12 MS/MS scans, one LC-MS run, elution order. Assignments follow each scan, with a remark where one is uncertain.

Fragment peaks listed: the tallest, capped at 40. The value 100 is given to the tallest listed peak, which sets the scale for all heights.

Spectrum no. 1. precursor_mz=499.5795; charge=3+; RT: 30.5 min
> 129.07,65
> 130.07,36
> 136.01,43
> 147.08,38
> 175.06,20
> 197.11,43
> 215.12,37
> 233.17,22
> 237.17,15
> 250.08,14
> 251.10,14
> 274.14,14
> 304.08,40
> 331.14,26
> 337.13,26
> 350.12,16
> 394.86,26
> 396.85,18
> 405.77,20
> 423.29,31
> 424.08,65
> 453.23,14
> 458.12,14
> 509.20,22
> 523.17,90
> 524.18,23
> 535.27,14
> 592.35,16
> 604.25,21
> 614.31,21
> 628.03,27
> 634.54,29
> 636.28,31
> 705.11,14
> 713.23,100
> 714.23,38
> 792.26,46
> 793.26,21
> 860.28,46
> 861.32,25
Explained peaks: 136.01 [Y immonium], 175.06 [y1], 215.12 [a2], 274.14 [y4²⁺], 304.08 [y2], 396.85 [y7²⁺ or b7²⁺], 453.23 [y8²⁺], 535.27 [y9²⁺], 592.35 [y10²⁺ or b5], 604.25 [y5], 628.03 [y11²⁺], 705.11 [y6 or b6], 792.26 [y7 or b7]
Sequences that fit:
1. EIADYLSTGKDER (99%)
Precursor error: +0.8 ppm
Cleavages seen: 7 of 12
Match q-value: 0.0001

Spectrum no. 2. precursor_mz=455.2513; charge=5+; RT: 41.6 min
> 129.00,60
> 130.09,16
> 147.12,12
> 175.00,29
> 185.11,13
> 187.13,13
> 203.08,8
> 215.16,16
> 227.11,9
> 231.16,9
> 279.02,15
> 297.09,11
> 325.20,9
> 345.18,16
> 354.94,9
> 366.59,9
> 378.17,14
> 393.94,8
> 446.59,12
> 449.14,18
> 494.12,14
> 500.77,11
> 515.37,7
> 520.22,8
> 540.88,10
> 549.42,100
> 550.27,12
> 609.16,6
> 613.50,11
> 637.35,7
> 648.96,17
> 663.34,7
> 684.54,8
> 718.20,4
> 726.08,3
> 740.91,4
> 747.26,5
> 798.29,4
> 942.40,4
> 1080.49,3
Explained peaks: 175.00 [y1], 279.02 [b2], 378.17 [b3], 449.14 [b4], 500.77 [y8²⁺], 515.37 [b10-H2O²⁺], 549.42 [y9²⁺], 613.50 [y10²⁺], 648.96 [y11²⁺], 663.34 [b6], 684.54 [y12²⁺], 740.91 [y13²⁺], 1080.49 [y9-NH3]
Sequences that fit:
1. M[+15.9949]MVAITELAAKPAKFPRPER (65%)
2. MM[+15.9949]VAITELAAKPAKFPRPER (30%)
The fragments leave the site open.

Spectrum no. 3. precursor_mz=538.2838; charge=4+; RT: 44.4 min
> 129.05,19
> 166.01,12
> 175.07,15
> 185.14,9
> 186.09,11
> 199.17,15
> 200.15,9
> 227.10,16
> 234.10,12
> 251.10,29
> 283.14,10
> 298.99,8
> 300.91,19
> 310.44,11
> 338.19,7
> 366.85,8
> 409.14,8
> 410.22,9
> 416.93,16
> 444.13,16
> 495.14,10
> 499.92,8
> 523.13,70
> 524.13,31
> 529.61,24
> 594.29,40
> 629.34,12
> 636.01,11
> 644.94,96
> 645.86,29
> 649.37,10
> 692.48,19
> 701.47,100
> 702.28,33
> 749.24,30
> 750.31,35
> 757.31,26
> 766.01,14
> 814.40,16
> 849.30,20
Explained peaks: 166.01 [y2²⁺], 175.07 [y1], 251.10 [b2], 338.19 [b3], 409.14 [b4], 444.13 [y3 or y7²⁺], 495.14 [a5], 523.13 [b5], 524.13 [b5+i], 594.29 [y10²⁺], 644.94 [y11²⁺], 692.48 [y12-H2O²⁺], 701.47 [y12²⁺], 749.24 [b7], 766.01 [y13²⁺], 814.40 [y14²⁺]
Sequences that fit:
1. IHSANPELTDGQIQAMLRR (99%)
Precursor error: -0.1 ppm
Cleavages seen: 10 of 18
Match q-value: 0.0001

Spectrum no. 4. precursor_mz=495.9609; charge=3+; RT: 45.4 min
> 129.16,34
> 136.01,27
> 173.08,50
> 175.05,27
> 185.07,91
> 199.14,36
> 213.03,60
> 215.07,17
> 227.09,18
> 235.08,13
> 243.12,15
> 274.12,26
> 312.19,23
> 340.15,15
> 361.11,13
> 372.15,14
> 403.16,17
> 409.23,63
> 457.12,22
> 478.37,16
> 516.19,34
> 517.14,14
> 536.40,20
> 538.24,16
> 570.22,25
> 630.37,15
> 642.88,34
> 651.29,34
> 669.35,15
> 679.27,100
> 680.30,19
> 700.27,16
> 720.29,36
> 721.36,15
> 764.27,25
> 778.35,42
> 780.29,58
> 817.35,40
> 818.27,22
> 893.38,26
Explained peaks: 136.01 [Y immonium], 213.03 [b2-NH3], 312.19 [y5²⁺], 361.11 [y6²⁺], 409.23 [y7²⁺], 457.12 [b4], 570.22 [b5], 669.35 [b6], 679.27 [y12²⁺], 720.29 [y6], 721.36 [y6+i], 817.35 [y7], 818.27 [y7+i]
Sequences that fit:
1. KTNLIVPPEIYAK (99%)
Precursor error: +0.4 ppm
Cleavages seen: 6 of 12
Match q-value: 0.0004

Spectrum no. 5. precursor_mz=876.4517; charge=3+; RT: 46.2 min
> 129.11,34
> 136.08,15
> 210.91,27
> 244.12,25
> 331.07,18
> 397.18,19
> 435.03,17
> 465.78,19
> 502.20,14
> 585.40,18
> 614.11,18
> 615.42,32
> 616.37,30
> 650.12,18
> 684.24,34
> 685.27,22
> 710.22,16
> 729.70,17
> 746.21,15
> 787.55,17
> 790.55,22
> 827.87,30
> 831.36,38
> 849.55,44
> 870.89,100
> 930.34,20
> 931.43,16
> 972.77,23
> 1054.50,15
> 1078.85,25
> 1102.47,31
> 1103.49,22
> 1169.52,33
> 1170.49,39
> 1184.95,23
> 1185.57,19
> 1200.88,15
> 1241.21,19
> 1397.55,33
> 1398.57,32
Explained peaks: 129.11 [y1-H2O], 465.78 [y8²⁺], 585.40 [b11²⁺], 684.24 [b6], 729.70 [y13²⁺], 787.55 [y14²⁺], 827.87 [b23³⁺], 831.36 [y7], 849.55 [b16²⁺], 930.34 [y8], 972.77 [y18²⁺], 1054.50 [b10], 1078.85 [y20²⁺], 1102.47 [y10], 1103.49 [y10+i], 1169.52 [b11], 1184.95 [b22²⁺], 1200.88 [y22²⁺], 1241.21 [b23²⁺], 1397.55 [b13], 1398.57 [b13+i]
Sequences that fit:
1. ARPFPDGLAEDIDKGDVSARQELK (90%)
Precursor error: -0.7 ppm
Cleavages seen: 11 of 23
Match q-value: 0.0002

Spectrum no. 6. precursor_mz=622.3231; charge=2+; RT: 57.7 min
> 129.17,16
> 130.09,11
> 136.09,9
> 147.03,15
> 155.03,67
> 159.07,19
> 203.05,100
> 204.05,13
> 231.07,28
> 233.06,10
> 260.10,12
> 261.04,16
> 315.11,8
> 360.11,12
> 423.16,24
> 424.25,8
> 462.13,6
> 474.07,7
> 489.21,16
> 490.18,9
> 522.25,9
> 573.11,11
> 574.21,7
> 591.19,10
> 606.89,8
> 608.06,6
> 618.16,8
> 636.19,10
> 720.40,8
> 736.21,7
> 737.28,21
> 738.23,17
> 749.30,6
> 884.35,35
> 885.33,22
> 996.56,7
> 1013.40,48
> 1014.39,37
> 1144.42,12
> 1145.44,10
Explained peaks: 136.09 [Y immonium], 147.03 [y1], 203.05 [a2], 231.07 [b2], 260.10 [y2], 360.11 [b3], 423.16 [y3], 424.25 [y3+i], 489.21 [b4-H2O], 522.25 [y4], 636.19 [y5], 737.28 [y6], 884.35 [y7], 885.33 [y7+i], 996.56 [y8-NH3], 1013.40 [y8], 1014.39 [y8+i], 1144.42 [y9], 1145.44 [y9+i]
Sequences that fit:
1. VMEFTNVYIK (99%)
Precursor error: -0.2 ppm
Cleavages seen: 9 of 9
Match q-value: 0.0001

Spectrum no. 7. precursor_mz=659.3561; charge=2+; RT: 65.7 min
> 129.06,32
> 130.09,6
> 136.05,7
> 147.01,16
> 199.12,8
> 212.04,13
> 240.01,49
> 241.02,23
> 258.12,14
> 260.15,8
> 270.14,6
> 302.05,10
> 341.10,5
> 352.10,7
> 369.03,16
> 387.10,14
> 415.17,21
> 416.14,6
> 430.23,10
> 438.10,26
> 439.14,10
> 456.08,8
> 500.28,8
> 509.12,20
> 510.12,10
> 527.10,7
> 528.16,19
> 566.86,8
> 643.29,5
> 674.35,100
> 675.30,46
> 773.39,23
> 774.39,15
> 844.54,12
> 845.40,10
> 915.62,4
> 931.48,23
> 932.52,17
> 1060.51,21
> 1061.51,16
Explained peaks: 129.06 [y1-H2O], 147.01 [y1], 240.01 [b2-H2O], 258.12 [b2], 260.15 [y2], 369.03 [b3-H2O], 387.10 [b3], 430.23 [y4], 456.08 [b4-H2O], 527.10 [b5-H2O], 528.16 [b5-NH3], 674.35 [y6], 675.30 [y6+i], 773.39 [y7], 844.54 [y8], 931.48 [y9], 932.52 [y9+i], 1060.51 [y10], 1061.51 [y10+i]
Sequences that fit:
1. EQESAVPFGLIK (99%)
Precursor error: +0.0 ppm
Cleavages seen: 8 of 11
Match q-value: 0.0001

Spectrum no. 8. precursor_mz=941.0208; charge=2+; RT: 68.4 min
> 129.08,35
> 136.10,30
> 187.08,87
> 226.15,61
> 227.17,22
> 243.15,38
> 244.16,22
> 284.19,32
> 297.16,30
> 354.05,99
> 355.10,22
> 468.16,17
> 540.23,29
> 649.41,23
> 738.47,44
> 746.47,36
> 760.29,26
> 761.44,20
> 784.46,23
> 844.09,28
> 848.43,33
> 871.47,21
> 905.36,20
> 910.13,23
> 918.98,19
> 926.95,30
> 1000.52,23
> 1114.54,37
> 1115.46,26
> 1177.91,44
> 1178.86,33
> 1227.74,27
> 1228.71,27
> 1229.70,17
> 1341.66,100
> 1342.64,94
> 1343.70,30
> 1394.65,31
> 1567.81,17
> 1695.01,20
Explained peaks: 187.08 [y2], 284.19 [b3], 297.16 [y3-H2O], 540.23 [y5], 848.43 [b16²⁺], 1000.52 [b10], 1114.54 [b11], 1115.46 [b11+i], 1227.74 [b12], 1341.66 [b13], 1342.64 [b13+i], 1695.01 [b16]
Sequences that fit:
1. IGLLGQPAHLNINPQQPA (90%)
Precursor error: +0.1 ppm
Cleavages seen: 6 of 17
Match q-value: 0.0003

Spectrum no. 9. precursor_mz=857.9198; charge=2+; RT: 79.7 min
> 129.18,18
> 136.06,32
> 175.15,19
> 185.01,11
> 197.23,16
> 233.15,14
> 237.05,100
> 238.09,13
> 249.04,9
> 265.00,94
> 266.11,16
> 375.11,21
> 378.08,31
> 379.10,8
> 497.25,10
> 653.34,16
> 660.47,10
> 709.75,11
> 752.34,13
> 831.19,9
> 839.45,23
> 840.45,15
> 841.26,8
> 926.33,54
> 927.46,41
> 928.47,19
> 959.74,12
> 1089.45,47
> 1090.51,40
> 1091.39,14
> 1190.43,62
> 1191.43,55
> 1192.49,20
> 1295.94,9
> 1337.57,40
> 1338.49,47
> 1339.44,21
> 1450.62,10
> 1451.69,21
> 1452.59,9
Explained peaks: 136.06 [Y immonium], 175.15 [y1], 237.05 [a2], 265.00 [b2], 375.11 [y3], 378.08 [b3], 379.10 [b3+i], 497.25 [a4], 653.34 [y5], 660.47 [y11-H2O²⁺], 752.34 [y6], 839.45 [y7], 840.45 [y7+i], 926.33 [y8], 927.46 [y8+i], 1089.45 [y9], 1090.51 [y9+i], 1190.43 [y10], 1191.43 [y10+i], 1337.57 [y11], 1450.62 [y12]
Sequences that fit:
1. TYLFTYSSVYDSIR (99%)
Precursor error: +0.0 ppm
Cleavages seen: 10 of 13
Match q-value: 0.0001

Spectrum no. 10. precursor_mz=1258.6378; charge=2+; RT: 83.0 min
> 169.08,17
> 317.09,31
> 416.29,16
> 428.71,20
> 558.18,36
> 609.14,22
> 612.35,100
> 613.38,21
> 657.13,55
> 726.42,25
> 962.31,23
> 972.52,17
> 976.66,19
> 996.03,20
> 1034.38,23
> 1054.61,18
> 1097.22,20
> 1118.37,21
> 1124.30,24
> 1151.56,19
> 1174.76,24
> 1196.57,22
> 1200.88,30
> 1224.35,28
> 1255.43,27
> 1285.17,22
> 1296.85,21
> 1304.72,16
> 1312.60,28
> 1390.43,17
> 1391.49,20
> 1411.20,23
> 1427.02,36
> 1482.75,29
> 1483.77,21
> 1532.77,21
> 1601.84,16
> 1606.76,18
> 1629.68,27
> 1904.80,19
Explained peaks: 317.09 [y3], 416.29 [y4], 558.18 [b5], 612.35 [y6], 613.38 [y6+i], 657.13 [b6], 1034.38 [b9], 1312.60 [y13], 1390.43 [b13], 1482.75 [y15], 1483.77 [y15+i], 1629.68 [y16], 1904.80 [b18]
Sequences that fit:
1. SFGHEVTEFGLDANTGELPVVGIK (90%)
Precursor error: +0.6 ppm
Cleavages seen: 9 of 23
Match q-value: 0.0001

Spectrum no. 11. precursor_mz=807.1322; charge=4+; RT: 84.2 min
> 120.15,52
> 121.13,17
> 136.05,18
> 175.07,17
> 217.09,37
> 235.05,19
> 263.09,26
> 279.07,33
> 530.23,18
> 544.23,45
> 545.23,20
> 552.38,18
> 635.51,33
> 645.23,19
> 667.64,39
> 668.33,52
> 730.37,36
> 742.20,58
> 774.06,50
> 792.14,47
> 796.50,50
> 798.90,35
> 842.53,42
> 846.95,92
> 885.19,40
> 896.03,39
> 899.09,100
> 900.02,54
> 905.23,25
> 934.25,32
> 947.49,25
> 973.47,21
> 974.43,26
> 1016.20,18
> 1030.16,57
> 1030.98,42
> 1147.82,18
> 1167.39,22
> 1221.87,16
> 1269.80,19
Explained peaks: 120.15 [F immonium], 136.05 [Y immonium], 235.05 [a2], 263.09 [b2], 279.07 [y2], 774.06 [b7], 798.90 [b15²⁺], 896.03 [b25³⁺ or b17-H2O²⁺], 905.23 [b17²⁺], 934.25 [b26³⁺], 947.49 [a10], 973.47 [b18²⁺ or y8], 1030.16 [b19²⁺], 1167.39 [y10]
Sequences that fit:
1. FDPFGPIGSGRPRPDPDHLPPPGYDDM[+15.9949]FL (90%)
Precursor error: -0.9 ppm
Cleavages seen: 7 of 28
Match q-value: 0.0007

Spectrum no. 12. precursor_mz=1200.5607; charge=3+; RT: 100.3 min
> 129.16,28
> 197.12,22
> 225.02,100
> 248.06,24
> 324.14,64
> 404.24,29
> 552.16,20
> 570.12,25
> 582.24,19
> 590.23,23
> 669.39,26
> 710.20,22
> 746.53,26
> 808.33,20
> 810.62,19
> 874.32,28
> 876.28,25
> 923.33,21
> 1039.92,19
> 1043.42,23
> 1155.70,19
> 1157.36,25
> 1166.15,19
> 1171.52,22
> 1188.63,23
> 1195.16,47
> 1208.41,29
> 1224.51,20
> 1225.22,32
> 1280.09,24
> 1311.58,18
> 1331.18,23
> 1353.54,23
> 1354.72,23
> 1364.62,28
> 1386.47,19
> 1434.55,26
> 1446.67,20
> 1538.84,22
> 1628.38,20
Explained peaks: 197.12 [a2 or b4-H2O²⁺], 225.02 [b2], 248.06 [y2], 324.14 [b3], 404.24 [y4], 582.24 [b6], 590.23 [y5], 710.20 [b7], 808.33 [y7], 923.33 [y8], 1043.42 [b10], 1171.52 [y30³⁺], 1188.63 [b21²⁺], 1224.51 [y10], 1353.54 [y11], 1354.72 [y11+i], 1364.62 [y23²⁺]
Sequences that fit:
1. SHVSNGQYGITYSINVFLEHEWDDSMWGVTK (90%)
Precursor error: +3.9 ppm
Cleavages seen: 14 of 30
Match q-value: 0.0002

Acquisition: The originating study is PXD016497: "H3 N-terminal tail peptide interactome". The sample is from Xenopus laevis. Experimental condition: material: egg extract; extract: biotinylated H3.3 N-terminal tail peptide pull-down, streptavidin beads. The protein sample was treated with trypsin for digestion. Instrument and fragmentation method: Orbitrap Fusion, HCD. Fragment m/z values are accurate only to about 0.5.